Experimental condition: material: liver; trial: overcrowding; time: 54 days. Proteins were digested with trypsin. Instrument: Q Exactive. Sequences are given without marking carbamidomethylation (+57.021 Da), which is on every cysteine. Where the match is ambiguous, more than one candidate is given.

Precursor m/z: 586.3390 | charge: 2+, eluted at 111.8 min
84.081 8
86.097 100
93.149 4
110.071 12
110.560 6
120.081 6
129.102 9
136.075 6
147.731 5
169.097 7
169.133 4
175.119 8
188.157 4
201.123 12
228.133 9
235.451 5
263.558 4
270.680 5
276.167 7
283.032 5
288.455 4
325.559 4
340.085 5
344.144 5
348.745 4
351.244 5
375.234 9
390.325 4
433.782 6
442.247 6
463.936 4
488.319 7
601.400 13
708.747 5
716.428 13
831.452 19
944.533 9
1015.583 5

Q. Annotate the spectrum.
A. 86.097 (imm L/I), 831.452 (y7), 601.400 (y5), 716.428 (y6), 201.123 (internal-VT), 228.133 (b3), 944.533 (y8), 375.234 (y3), 175.119 (y1), 488.319 (y4), 276.167 (y2), 344.144 (internal-IDD)

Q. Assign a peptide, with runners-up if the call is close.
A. GGIIDDLIVTR
Reliability: near certain
Runners-up: none in contention

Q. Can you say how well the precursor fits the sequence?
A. The error is +2.2 ppm, given a calculated m/z of 586.3377.

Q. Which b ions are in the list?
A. b3.

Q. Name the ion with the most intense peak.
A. The ion at m/z 86.097 is imm L/I, corresponding to the immonium ion of leucine or isoleucine.

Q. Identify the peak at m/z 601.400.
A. m/z 601.400 is y5: the last 5 residues (LIVTR), charge 1+.